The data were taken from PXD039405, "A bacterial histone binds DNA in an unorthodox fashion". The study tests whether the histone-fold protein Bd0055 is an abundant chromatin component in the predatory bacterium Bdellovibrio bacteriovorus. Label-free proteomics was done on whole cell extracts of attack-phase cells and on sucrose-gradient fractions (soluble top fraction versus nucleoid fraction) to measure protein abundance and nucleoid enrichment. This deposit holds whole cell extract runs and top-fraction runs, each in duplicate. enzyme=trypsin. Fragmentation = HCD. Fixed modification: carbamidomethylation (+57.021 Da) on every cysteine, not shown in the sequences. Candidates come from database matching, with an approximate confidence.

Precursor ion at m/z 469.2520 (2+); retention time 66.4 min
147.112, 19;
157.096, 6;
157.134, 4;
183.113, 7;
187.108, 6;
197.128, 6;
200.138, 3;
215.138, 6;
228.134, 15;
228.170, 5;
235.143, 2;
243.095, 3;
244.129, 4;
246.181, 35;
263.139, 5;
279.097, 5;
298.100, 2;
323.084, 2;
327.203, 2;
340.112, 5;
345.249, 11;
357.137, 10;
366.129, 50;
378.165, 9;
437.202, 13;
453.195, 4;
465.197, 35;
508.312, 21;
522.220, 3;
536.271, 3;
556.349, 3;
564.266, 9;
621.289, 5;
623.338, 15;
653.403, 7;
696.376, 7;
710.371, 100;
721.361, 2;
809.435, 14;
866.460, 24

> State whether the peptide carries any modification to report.
No, none.

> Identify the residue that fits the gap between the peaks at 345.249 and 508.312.
The gap amounts to 163.063; the matching residue is tyrosine (Y) at residue mass 163.063.

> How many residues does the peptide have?
Peptide length = 9 residues.

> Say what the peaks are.
147.112 [y1], 157.096 [internal GV], 187.108 [internal VS], 200.138 [a3], 228.134 [b3], 228.170 [y2-H2O], 235.143 [internal YV-CO], 244.129 [internal GVS], 246.181 [y2], 263.139 [internal YV], 279.097 [internal DY], 345.249 [y3], 366.129 [internal SDY], 378.165 [internal DYV], 465.197 [internal VSDY], 508.312 [y4], 623.338 [y5], 710.371 [y6], 809.435 [y7], 866.460 [y8]

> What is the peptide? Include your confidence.
AGVSDYVVK 0.99